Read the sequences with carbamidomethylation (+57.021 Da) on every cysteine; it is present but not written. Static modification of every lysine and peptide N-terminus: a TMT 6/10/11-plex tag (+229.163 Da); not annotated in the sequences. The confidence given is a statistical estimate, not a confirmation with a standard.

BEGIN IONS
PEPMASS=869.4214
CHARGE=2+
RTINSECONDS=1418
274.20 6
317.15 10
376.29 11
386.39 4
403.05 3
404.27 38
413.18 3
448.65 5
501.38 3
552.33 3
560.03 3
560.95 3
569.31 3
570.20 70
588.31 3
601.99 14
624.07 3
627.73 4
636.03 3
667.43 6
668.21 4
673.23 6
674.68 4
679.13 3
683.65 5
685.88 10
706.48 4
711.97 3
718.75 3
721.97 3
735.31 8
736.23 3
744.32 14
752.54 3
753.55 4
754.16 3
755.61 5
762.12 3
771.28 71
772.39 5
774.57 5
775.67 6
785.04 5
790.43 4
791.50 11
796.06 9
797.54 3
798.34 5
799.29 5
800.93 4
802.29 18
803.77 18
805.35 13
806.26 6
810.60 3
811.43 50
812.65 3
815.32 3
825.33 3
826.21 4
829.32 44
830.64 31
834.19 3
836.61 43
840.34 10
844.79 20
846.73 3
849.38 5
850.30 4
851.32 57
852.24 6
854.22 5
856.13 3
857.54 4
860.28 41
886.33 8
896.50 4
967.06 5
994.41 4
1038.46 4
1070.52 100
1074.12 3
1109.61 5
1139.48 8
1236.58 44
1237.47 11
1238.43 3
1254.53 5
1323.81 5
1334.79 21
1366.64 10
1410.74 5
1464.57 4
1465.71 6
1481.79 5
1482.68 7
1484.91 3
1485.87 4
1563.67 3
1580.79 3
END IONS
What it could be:
1. SSPS(+79.97)PSAAAAAQEVR: 0.95
PTMs: phosphorylation on S4
Calculated monoisotopic mass: 1736.8297 Da
Matched intensity: 40%
Bonds covered: 11 of 14
Species: Homo sapiens
Measured neutral mass: 1736.828 Da
Residues whose order the peaks leave open: P5-S6, A10-Q12
Fragment ions: y2 at 274.20; b1 at 317.15; a2 at 376.29; y3 at 403.05; b2 at 404.27; b3 at 501.38; b4-H3PO4 or y12-H3PO4 2+ at 570.20; b5-H3PO4 at 667.43; y6 at 673.23; y7 at 744.32; y8-NH3 at 798.34; y8 at 815.32; b7-H3PO4 at 825.33; parent-H2O 2+ at 860.28; y9 at 886.33; b8-H3PO4 at 896.50; b8 at 994.41; b10-H3PO4 at 1038.46; y11 at 1070.52; b11-H3PO4 at 1109.61; y12-H3PO4 at 1139.48; y13-H3PO4 at 1236.58; y12 at 1237.47; y12 isotope at 1238.43; b13-H3PO4 at 1366.64; b13 at 1464.57; b14-H3PO4 at 1465.71; b14 at 1563.67

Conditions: Species: Homo sapiens. Protease for the digest: trypsin. Fragmentation: CID; instrument: Orbitrap Fusion Lumos. Fragments were measured at unit resolution, so match them within 0.5 m/z.